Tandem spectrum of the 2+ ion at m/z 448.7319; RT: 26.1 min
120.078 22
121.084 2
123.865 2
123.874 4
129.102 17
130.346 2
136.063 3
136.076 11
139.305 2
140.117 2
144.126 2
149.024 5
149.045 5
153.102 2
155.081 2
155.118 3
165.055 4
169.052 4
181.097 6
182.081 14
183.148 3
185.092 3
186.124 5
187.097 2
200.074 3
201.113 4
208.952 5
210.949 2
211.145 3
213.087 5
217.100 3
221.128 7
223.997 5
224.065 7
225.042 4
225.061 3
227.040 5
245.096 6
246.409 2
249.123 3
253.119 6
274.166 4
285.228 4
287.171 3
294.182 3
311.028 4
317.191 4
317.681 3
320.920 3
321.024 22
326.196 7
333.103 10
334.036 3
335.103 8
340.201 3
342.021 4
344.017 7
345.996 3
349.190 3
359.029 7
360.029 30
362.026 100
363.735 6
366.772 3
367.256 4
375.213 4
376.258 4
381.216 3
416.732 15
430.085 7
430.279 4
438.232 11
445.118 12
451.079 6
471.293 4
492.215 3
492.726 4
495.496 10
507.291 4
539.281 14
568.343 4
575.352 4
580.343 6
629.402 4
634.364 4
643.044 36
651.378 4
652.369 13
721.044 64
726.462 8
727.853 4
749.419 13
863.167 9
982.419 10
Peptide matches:
- M(ox)PLTGKAY: 0.90
Modified residues: oxidation on M1
Formula: C40H65N9O12S
Theoretical neutral mass: 895.4473 Da
Error: +2.1 ppm
Explained intensity: 19%
Bond coverage: 7 of 7
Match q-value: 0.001
Source protein: Splicing factor Cactin (CACTIN, Q8WUQ7)
Protein positions: 625-632
Taxon: Homo sapiens
Measured neutral mass: 895.449 Da
Stretches of unproven order: none
Fragment matches:
precursor-CH4SO++ 416.732
y5 539.281
y1 182.081
y6 652.369
y7 749.419
y4 438.232
imm(Y) 136.076
b6-CH4SO 580.343
b2-CH4SO 181.097
y2 253.119
b2 245.096
y7++ 375.213
y6-H2O 634.364
b3-CH4SO 294.182
y6-H2O++ 317.681
y3 381.216
a2 217.100
b7-H2O++ 349.190

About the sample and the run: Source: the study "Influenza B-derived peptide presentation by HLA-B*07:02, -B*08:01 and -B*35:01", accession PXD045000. Organism: Homo sapiens. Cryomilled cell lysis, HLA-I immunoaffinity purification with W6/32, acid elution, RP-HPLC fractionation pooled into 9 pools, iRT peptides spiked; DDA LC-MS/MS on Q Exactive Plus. Sample conditions: strain: C1R.B*35:01; material: B-lymphoblastoid cells; genotype: transfected with HLA-B*35:01; treatment: uninfected; extract: HLA class I peptides immunopurified with W6/32 antibody; fraction: pool 3. A protease was not used on the sample before the peptides were measured.